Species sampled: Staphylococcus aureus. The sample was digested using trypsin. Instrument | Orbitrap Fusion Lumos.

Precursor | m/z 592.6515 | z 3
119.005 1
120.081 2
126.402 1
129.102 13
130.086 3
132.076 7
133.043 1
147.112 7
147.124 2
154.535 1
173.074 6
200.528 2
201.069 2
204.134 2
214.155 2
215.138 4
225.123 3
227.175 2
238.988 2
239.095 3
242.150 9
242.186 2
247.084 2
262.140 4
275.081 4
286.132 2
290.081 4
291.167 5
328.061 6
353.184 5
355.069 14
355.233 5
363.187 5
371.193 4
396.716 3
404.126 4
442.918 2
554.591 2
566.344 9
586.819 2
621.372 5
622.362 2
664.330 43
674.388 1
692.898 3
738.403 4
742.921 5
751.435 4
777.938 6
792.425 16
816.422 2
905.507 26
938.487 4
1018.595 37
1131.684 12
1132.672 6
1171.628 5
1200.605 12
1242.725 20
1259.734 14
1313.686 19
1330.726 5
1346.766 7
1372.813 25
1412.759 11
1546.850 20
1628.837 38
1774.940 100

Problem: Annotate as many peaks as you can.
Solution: 664.330 -> y6 | 1018.595 -> y9 | 905.507 -> y8 | 1372.813 -> y12 | 1242.725 -> y11-NH3 | 792.425 -> y7 | 1259.734 -> y11 | 129.102 -> y1-H2O | 1131.684 -> y10 | 566.344 -> y10++ | 242.150 -> int(IQ) | 147.112 -> y1 | 621.372 -> y11-H2O++ | 355.233 -> int(IQI) | 291.167 -> y3 | 353.184 -> int(EIQ-H2O) | 742.921 -> y13-NH3++ | 275.081 -> b2 | 751.435 -> y13++ | 371.193 -> int(EIQ) | 290.081 -> int(C[+57.0215]E) | 404.126 -> b3 | 396.716 -> y7++ | 130.086 -> y1-NH3 | 214.155 -> int(IQ-CO) | 242.186 -> int(IK) | 204.134 -> y2 | 120.081 -> immonium F | 247.084 -> a2 | 227.175 -> int(II) | 133.043 -> immonium C(cam)

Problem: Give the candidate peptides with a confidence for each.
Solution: NC[+57.0215]EIQIIIKPEFSGK, confident, 99%

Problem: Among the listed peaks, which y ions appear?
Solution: y1, y2, y3, y6, y7, y8, y9, y10, y11, y12 and y13.